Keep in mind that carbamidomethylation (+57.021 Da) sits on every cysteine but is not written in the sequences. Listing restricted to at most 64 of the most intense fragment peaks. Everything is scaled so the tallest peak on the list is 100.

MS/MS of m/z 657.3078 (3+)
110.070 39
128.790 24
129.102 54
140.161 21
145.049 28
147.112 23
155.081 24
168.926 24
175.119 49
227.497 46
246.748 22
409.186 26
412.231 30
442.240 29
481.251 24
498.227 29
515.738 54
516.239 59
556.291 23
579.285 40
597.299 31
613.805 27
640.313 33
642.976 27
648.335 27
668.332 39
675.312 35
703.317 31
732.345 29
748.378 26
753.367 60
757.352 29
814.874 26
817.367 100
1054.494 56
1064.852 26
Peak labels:
y1: 147.112
y3: 412.231
y5: 556.291
y6: 703.317
y7: 817.367
y7^2+: 409.186
y10^2+: 515.738
b5: 498.227
b6: 597.299
b7: 668.332
b13: 1054.494
y1-H2O: 129.102
y4-H2O: 481.251
y7-CH4SO: 753.367
b6-H2O: 579.285
imm H: 110.070
y10^2+ 13C: 516.239
Rank 1: ASTHTVAASGGGGVNM[+15.9949]GSHQK
Confidence in the match: 99%
Mods: oxidation on M16 | Chemical formula: C78H128N28O30S | Calculated monoisotopic mass: 1968.9072 Da | Bonds covered: 10 of 20 | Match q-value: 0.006 | Protein match: Adducin 3 (ADD3, A0A3Q1NDE1) | Protein's organism: Bos taurus | Order not shown by the fragments: A1-T5, A8-G11, G17-S18, H19-Q20

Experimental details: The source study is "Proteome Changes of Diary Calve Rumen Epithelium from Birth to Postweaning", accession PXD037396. Organism(s): Bos taurus. Recorded for this sample: strain: Holstein; material: rumen epithelium. The proteins had been digested by trypsin. Fragmentation was carried out by HCD, with Q Exactive HF as the instrument.